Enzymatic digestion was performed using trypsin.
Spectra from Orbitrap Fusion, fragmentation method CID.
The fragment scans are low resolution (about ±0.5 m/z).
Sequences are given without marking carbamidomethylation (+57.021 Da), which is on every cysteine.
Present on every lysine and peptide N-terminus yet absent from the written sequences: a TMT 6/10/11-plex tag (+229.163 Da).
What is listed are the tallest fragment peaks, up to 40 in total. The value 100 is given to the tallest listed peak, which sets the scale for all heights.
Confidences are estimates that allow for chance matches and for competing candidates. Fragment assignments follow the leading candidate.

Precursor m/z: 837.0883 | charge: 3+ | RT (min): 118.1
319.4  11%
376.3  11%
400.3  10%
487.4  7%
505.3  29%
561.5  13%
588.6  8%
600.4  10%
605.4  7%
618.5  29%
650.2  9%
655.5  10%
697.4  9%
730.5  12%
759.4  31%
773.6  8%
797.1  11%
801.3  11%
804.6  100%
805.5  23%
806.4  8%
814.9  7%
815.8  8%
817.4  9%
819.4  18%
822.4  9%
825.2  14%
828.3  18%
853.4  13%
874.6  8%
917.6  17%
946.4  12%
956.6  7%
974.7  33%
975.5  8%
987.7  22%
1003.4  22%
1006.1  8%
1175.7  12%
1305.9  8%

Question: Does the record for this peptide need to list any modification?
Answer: No, none.

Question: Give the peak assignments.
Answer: y3 (319.4), y5 (505.3), y6-H2O (600.4), y6 (618.5), b5 (730.5), b13-H2O++ (759.4), b14++ (797.1), y7 (804.6), y7 isotope (805.5), b15++ (853.4), b7 (874.6), y8 (917.6), b16++ (946.4), y9-H2O (956.6), y9 (974.7), y9 isotope (975.5), b8 (987.7), b17++ or y19-H2O++ (1003.4), b10 (1175.7)

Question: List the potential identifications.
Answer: VASENSGLSTCTVGLWIDAGSR, 99%

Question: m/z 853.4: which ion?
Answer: Peak m/z 853.4 -> b15++: the first 15 residues (VASENSGLSTCTVGL), charge 2+.